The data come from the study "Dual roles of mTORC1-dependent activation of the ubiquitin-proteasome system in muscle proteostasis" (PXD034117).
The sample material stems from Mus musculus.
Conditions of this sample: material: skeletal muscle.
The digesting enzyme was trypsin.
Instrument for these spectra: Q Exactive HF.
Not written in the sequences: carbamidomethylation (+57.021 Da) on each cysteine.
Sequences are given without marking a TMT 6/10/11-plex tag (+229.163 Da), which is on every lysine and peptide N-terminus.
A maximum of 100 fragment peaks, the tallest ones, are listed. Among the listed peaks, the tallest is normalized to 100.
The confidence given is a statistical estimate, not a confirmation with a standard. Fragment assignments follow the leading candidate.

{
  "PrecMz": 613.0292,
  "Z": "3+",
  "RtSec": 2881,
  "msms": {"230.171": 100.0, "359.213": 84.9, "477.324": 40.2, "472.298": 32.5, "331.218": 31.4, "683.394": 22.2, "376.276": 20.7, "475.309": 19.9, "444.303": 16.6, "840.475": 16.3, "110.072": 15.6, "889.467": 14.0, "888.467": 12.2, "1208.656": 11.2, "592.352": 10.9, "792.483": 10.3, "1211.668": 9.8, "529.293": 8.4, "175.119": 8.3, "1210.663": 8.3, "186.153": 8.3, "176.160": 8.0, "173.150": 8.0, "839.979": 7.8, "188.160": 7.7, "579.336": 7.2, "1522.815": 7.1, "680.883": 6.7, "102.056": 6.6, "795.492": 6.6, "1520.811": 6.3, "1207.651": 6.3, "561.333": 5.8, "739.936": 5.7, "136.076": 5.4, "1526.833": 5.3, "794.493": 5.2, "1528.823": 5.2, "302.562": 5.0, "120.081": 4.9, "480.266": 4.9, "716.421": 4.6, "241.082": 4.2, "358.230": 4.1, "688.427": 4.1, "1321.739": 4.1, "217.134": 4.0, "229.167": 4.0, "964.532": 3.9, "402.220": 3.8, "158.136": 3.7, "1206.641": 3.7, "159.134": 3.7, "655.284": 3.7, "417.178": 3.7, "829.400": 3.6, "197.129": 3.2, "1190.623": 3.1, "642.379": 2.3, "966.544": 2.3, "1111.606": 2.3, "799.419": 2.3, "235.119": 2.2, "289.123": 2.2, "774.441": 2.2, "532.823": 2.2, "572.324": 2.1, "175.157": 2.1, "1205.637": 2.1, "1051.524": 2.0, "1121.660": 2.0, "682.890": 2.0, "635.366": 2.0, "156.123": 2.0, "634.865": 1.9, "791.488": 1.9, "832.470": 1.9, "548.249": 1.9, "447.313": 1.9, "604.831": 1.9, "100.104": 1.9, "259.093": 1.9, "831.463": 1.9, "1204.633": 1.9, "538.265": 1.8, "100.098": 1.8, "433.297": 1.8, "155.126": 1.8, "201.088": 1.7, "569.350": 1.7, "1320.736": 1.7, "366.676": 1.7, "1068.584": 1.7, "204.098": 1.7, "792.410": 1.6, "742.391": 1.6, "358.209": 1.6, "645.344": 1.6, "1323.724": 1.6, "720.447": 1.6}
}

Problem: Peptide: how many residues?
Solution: Residue count: 10.

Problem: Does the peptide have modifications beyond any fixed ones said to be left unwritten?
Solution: None.

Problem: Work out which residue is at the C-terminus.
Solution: It is lysine (K).

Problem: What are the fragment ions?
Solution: 376.276 is y(1); 477.324 is y(2); 592.352 is y(3); 475.309 is y(4)++; 532.823 is y(5)++; 1121.660 is y(6); 561.333 is y(6)++; 634.865 is y(7)++; 683.394 is y(8)++; 739.936 is y(9)++; 359.213 is b(1); 472.298 is b(2); 569.350 is b(3); 716.421 is b(4); 888.467 is b(6); 680.883 is b(8)++; 331.218 is a(1); 444.303 is a(2); 688.427 is a(4); 417.178 is int. PFGD; 645.344 is int. GDKD; 774.441 is int. PFGDK; 889.467 is int. PFGDKD; 102.056 is imm. E; 120.081 is imm. F; 230.171 is tag ion; 635.366 is y(7)++ M+1

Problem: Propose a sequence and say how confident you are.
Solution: ELPFGDKDTK
Conf.: almost certain, 99%

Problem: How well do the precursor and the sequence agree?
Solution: Using the theoretical m/z of 613.0273, one obtains an error of +3.1 ppm.

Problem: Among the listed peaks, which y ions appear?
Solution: y1, y2, y3, y4, y5, y6, y7, y8 and y9.

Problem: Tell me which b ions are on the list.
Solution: b1, b2, b3, b4, b6 and b8.